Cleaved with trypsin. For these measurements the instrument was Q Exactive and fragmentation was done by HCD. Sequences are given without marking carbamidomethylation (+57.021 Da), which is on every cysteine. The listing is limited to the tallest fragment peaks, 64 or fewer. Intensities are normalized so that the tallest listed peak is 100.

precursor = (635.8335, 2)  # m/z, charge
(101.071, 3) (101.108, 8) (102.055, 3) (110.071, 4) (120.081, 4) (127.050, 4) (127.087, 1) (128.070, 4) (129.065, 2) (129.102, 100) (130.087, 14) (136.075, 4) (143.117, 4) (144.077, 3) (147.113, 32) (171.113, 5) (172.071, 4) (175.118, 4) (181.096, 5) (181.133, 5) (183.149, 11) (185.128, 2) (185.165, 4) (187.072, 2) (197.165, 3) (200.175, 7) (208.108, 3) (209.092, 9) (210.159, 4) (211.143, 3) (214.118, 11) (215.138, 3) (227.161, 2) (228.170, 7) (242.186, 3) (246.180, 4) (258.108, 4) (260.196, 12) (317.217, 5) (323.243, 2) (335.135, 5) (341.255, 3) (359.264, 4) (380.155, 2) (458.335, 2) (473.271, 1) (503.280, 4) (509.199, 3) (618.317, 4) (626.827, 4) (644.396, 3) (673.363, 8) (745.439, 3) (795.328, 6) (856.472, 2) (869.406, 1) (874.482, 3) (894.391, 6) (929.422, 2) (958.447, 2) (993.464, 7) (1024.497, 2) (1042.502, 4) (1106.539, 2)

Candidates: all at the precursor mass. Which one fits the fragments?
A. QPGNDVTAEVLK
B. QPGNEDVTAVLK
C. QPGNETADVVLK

Candidate C, QPGNETADVVLK. Matching the b and y ions to the spectrum gives 4 for A, 5 for B and 7 for C.

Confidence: high
Peak annotations:
147.113	y1 +K
260.196	y2 +L
359.264	y3 +V
458.335	y4 +V
644.396	y6 +AD
745.439	y7 +T
874.482	y8 +E
129.102	y1-H2O
130.087	y1-NH3
242.186	y2-H2O
341.255	y3-H2O
856.472	y8-H2O
208.108	b2-H2O
209.092	b2-NH3
380.155	b4-NH3
509.199	b5-NH3
795.328	b8-H2O
894.391	b9-H2O
993.464	b10-H2O
1106.539	b11-H2O
101.071	a1
626.827	parent-H2O^2+
101.108	imm(K)
102.055	imm(E)